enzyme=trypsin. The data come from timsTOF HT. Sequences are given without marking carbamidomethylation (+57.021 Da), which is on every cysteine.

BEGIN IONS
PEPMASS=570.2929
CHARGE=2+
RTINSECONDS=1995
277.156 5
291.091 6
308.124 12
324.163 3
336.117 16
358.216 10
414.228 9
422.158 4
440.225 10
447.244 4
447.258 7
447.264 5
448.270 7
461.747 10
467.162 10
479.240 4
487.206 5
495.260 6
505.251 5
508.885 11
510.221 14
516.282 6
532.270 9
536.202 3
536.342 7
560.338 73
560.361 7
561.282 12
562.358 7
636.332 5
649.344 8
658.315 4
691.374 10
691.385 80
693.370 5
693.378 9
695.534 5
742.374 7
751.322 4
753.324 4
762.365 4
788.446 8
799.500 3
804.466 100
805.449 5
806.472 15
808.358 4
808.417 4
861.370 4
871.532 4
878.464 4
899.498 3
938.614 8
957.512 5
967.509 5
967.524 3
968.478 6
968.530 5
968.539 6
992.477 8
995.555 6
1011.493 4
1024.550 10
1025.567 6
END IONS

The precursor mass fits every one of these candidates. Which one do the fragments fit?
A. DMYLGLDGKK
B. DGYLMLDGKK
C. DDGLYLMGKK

(B)

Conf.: 99%
Identified fragments:
int. YL: 277.156
a3: 308.124
b3: 336.117
int. LML: 358.216
y4: 447.258
y5: 560.338
prec-H2O^2: 561.282
y6: 691.385
y7: 804.466
b7: 808.358
y8: 967.524
y9: 1024.550